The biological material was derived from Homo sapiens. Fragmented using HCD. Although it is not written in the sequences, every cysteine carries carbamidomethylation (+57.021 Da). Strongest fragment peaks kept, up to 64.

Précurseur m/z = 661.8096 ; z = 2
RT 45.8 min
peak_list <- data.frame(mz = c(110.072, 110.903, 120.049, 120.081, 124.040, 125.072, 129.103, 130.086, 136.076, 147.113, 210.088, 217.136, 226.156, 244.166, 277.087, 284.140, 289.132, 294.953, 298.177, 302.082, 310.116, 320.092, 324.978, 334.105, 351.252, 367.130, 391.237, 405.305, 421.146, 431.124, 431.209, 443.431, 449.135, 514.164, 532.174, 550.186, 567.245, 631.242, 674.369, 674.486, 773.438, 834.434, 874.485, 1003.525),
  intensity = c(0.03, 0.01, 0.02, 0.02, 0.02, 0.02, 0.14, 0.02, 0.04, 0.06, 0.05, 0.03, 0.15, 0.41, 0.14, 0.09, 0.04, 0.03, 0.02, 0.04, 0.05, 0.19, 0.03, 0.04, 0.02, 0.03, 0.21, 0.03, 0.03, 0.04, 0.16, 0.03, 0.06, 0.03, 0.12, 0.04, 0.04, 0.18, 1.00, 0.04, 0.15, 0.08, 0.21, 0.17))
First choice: DGM(ox)ETVPWFPK 0.99
Precursor mass error: +2.5 ppm; Share of listed intensity explained: 84%; Measured neutral mass: 1321.605 Da
Fragment matches: 674.369 is y5, 244.166 is y2, 874.485 is y7, 391.237 is y3, 320.092 is b3, 631.242 is b6-H2O, 1003.525 is y8, 431.209 is int. PWF, 226.156 is y2-H2O, 773.438 is y6, 277.087 is int. M(ox)E, 129.103 is y1-H2O, 532.174 is b5-H2O, 284.140 is int. PW, 147.113 is y1, 449.135 is b4, 302.082 is b3-H2O, 550.186 is b5, 431.124 is b4-H2O, 334.105 is int. GM(ox)E, 298.177 is int. TVP, 130.086 is y1-NH3, 120.081 is imm. F